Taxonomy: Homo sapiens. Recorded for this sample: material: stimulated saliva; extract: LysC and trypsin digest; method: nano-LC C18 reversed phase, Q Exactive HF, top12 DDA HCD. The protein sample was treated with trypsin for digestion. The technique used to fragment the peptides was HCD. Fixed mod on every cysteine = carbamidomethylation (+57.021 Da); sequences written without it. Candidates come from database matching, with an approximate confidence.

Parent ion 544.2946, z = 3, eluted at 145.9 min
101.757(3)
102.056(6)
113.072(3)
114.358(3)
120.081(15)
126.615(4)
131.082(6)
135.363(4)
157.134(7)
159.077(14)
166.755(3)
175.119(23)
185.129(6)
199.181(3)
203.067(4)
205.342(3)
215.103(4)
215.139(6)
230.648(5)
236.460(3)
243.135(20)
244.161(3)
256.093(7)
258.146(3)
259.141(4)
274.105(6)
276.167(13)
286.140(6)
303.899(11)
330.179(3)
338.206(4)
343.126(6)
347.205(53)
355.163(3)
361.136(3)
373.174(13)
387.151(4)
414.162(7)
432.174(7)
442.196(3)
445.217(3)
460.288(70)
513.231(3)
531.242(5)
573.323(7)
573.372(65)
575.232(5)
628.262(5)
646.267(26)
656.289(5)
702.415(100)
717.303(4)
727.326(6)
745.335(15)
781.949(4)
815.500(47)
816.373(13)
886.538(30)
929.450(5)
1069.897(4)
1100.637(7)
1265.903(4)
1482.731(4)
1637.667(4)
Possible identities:
1. ASDSAVDVAIEILATR, 99%
Modifications: none; Precursor mass error: +2.8 ppm; Matched intensity: 84%; Backbone bonds with an ion: 14 of 15; Taxon: Homo sapiens
Peak assignments: 102.056 (imm. E), 131.082 (a2+), 157.134 (int. AI-CO), 159.077 (b2+), 175.119 (y1+), 185.129 (int. AI), 203.067 (int. SD), 215.103 (int. VD), 215.139 (int. IE-CO), 230.648 (y4++), 243.135 (int. IE), 256.093 (b3-H2O+), 258.146 (int. SAV), 259.141 (y2-NH3+), 274.105 (b3+), 276.167 (y2+), 286.140 (int. AVD), 330.179 (y3-NH3+), 343.126 (b4-H2O+), 347.205 (y3+), 361.136 (b4+), 373.174 (int. DSAV), 414.162 (b5-H2O+), 432.174 (b5+), 460.288 (y4+), 513.231 (b6-H2O+), 531.242 (b6+), 573.372 (y5+), 628.262 (b7-H2O+), 646.267 (b7+), 702.415 (y6+), 727.326 (b8-H2O+), 745.335 (b8+), 815.500 (y7+), 816.373 (b9+), 886.538 (y8+), 1100.637 (y10+)